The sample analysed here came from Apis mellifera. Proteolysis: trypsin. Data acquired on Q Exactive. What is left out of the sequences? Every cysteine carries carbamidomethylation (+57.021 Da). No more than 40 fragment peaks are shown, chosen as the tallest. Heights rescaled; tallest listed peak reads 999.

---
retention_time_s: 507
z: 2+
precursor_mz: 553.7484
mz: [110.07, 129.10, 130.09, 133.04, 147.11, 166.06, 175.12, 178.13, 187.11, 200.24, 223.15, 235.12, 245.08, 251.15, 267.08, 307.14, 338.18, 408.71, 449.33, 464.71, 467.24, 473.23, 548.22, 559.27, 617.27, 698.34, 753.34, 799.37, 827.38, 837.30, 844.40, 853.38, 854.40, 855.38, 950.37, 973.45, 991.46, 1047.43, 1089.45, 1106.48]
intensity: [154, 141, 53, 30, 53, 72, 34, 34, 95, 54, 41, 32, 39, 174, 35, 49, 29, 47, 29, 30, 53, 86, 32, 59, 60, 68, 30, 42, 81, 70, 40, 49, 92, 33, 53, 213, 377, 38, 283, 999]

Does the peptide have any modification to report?
No modification to report.

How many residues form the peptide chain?
8 residues long.

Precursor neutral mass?
Neutral mass: 1105.482 Da; formula: (m/z − 1.00728) × 2.

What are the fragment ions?
* 133.04 = Imm-C(cam)
* 245.08 = y2-18
* 548.22 = y4
* 559.27 = b4
* 698.34 = b5-17
* 827.38 = b6-17
* 837.30 = y6
* 844.40 = b6
* 950.37 = y7
* 973.45 = b7
* 1106.48 = precursor

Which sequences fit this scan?
RLCEREED, firm, 99%

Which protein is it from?
Myosin light chain alkali (LOC410058, A0A7M7LM34), residues 147 to 154.

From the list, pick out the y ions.
y4, y6 and y7.

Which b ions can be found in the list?
b4, b6 and b7.